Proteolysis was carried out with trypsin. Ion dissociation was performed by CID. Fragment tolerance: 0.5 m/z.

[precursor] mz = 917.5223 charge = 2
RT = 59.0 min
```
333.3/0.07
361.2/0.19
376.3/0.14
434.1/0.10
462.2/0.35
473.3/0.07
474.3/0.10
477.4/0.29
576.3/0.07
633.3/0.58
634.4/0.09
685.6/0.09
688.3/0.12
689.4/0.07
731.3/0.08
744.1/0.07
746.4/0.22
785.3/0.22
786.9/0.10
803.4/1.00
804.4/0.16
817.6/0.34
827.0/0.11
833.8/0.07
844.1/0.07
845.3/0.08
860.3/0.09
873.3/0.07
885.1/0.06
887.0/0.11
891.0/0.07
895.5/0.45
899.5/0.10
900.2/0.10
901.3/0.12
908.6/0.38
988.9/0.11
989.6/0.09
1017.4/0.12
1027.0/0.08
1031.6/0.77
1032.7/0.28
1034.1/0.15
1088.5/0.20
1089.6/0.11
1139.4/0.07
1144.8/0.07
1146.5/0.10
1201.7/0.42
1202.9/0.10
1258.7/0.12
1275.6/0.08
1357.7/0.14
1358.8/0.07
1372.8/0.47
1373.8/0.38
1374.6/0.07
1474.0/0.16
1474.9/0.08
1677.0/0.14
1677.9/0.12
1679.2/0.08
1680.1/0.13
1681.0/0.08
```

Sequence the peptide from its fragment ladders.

Precursor m/z = 917.5223, charge = 2+, neutral mass = 1833.030 Da.

We read the y series from the C-terminus, starting from water plus a proton (19.018):
y1 376.3: +357.3 = K(+229.16)
y2 477.4: +101.1 = T
y3 576.3: +98.9 = V
y4 633.3: +57.0 = G
y5 746.4: +113.1 = L/I
y6 817.6: +71.2 = A
y8 1031.6: +214.0 = a gap that fits D + V, or L/I + T (order open)
y9 1146.5: +114.9 = D
y10 1275.6: +129.1 = E
y11 1372.8: +97.2 = P
Last y -> MH+ (whole peptide): 461.2 = a gap that fits M + T, after taking off the terminal +229.16 (order open)

The b ions, taken from the N-terminus, build up from a proton (1.007):
b1 361.2: +360.2 = M with the terminal +229.16
b2 462.2: +101.0 = T
b4 688.3: +226.1 = a gap that fits E + P, or L/I + L/I (order open)
b5 803.4: +115.1 = D
b7 1017.4: +214.0 = a gap that fits D + V, or L/I + T (order open)
b8 1088.5: +71.1 = A
b9 1201.7: +113.2 = L/I
b10 1258.7: +57.0 = G
b11 1357.7: +99.0 = V
Subtracting water and the last b ion from MH+: 458.3 = a gap that fits K(+229.16) + T (order open)

The steps fix (tmt)-MTPED[gap 214.0]ALGVTK(tmt), where a mass stands for residues that they leave open. I and L are not distinguished.

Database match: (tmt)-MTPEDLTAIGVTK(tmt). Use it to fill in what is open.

LT accounts for the 214.0 gap (calc. 214.132).
Peptide mass: 1833.032 Da (calculated).

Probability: 0.99
Peak identities: {"b5": 803.4, "y8": 1031.6, "y4": 633.3, "y11": 1372.8, "b9": 1201.7, "y11 isotope": 1373.8, "precursor-H2O 2+": 908.6, "b2": 462.2, "y6": 817.6, "y2": 477.4, "y8 isotope": 1032.7, "b5-H2O": 785.3, "y5": 746.4, "b8": 1088.5, "b1": 361.2, "b5 isotope": 804.4, "b11": 1357.7, "y1": 376.3, "b4": 688.3, "b7": 1017.4, "b10": 1258.7, "b8 isotope": 1089.6, "a2": 434.1, "y9": 1146.5, "b9 isotope": 1202.9, "y4 isotope": 634.4, "y10": 1275.6, "a1": 333.3, "b4 isotope": 689.4, "y3": 576.3, "b11 isotope": 1358.8}